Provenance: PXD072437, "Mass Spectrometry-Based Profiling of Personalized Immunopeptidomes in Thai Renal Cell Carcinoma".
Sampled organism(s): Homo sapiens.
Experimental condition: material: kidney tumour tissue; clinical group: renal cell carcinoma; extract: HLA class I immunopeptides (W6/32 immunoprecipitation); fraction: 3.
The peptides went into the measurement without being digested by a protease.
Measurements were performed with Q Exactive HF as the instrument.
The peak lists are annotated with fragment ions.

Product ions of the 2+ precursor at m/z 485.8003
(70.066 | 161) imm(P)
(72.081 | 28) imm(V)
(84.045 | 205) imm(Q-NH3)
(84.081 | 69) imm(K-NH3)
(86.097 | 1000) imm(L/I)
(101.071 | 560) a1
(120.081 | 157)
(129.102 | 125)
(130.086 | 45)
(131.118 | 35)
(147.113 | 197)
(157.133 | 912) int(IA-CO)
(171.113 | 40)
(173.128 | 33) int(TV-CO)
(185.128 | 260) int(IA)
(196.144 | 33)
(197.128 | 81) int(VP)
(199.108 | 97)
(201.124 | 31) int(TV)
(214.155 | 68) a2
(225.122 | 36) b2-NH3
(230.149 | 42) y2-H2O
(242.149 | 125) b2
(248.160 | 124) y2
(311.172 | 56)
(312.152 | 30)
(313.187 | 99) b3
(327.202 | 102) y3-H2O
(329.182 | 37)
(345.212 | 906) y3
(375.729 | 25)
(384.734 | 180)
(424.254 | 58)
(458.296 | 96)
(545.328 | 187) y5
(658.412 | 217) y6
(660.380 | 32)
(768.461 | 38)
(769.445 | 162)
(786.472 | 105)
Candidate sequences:
1. QIAITVPKT (0.99)
Modifications: none
Molecular formula: C44H79N11O13
Monoisotopic mass: 969.5859 Da
Precursor mass error: +0.2 ppm
Matched intensity: 77%
Bonds covered: 5 of 8
From protein: Eukaryotic translation initiation factor 4 gamma 3 (EIF4G3, O43432)
Species: Homo sapiens
Measured neutral mass: 969.586 Da